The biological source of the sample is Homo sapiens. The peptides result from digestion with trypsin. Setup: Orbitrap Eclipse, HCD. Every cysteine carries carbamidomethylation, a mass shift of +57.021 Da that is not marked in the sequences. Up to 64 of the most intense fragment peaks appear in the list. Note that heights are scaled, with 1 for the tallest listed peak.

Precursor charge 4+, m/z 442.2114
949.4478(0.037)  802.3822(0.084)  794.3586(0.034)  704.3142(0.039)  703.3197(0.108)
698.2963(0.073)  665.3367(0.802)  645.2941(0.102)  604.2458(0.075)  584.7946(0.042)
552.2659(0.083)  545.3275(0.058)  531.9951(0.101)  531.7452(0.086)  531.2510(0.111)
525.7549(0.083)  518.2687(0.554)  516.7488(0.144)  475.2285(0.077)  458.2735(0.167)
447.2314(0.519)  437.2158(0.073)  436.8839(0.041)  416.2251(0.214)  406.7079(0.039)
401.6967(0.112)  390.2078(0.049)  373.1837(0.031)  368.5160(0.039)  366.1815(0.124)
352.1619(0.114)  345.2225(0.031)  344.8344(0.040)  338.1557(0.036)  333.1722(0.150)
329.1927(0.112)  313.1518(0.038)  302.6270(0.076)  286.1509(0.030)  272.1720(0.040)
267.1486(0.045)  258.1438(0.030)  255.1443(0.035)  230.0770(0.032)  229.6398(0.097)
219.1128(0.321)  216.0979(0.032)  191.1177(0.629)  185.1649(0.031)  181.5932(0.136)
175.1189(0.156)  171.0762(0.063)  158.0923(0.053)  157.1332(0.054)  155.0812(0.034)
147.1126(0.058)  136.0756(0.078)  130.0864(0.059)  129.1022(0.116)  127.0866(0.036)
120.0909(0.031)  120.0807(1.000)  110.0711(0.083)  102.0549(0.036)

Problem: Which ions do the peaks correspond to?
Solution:
m/z 175.1189: y1 +R
m/z 272.1720: y2 +P
m/z 329.1927: y3 +G
m/z 416.2251: y4 +S
m/z 531.2510: y5 +D
m/z 645.2941: y6 +N
m/z 604.2458: b5
m/z 302.6270: b5^2+
m/z 703.3197: b6 +V
m/z 352.1619: b6^2+
m/z 802.3822: b7 +V
m/z 401.6967: b7^2+
m/z 949.4478: b8 +F
m/z 475.2285: b8^2+
m/z 525.7549: b9^2+ +T
m/z 158.0923: y1-NH3
m/z 255.1443: y2-NH3
m/z 516.7488: b9-H2O^2+
m/z 552.2659: b10-H2O^2+
m/z 437.2158: internal HAEV
m/z 102.0549: immonium E
m/z 110.0711: immonium H
m/z 120.0807: immonium F

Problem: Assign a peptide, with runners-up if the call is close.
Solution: {"HEHAEVVFTANDSGPR": "firm, 99%"}

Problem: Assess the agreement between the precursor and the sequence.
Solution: Error in ppm: -0.8 (calculated m/z 442.2118).

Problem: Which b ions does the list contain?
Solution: b5, b6, b7, b8 and b9.